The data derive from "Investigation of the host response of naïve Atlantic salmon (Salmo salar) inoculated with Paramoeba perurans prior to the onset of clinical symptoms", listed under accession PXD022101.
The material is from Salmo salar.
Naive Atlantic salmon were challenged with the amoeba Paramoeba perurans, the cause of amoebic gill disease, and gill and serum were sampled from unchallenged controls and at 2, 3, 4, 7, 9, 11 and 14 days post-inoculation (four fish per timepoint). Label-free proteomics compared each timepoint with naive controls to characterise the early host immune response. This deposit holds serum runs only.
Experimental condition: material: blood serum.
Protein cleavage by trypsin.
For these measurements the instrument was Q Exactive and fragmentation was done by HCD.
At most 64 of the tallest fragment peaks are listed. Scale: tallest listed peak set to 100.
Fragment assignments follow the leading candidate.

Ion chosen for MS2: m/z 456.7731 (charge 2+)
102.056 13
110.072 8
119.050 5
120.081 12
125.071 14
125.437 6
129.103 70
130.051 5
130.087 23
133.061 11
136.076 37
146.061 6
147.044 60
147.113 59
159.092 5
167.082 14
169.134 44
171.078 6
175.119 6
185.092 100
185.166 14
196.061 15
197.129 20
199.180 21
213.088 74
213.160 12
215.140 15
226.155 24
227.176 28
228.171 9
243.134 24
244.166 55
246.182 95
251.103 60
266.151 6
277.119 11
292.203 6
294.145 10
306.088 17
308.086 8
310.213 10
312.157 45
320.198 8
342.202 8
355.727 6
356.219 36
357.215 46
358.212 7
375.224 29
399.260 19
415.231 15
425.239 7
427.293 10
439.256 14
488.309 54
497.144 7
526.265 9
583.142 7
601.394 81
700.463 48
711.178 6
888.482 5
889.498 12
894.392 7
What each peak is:
102.056 immonium E
129.103 y1-18
130.087 y1-17
147.113 y1
169.134 PV-28 internal
185.092 a2
185.166 VL-28 internal
197.129 PV internal
199.180 LI-28 internal
213.088 b2
213.160 VL internal
215.140 IE-28 internal
227.176 LI internal
228.171 y2-18
243.134 IE internal
246.182 y2
294.145 b3-18
310.213 PVL internal
312.157 b3
342.202 IEV internal
356.219 LIE internal
357.215 y3-18
375.224 y3
399.260 y7(2+)
425.239 b4
488.309 y4
601.394 y5
700.463 y6
Sequence: DPVLIEVK
Probability correct: 99%
Alternatives: none
PTMs: none | Monoisotopic mass: 911.5328 Da | Error: -1.2 ppm | Bond coverage: 7 of 7 | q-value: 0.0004 | From protein: EGF-like domain-containing protein (LOC106606371, A0A1S3S0Q1) | Residues: 96-103 | Species: Salmo salar | Neutral mass: 911.532 Da | Specificity: one end was not made by the enzyme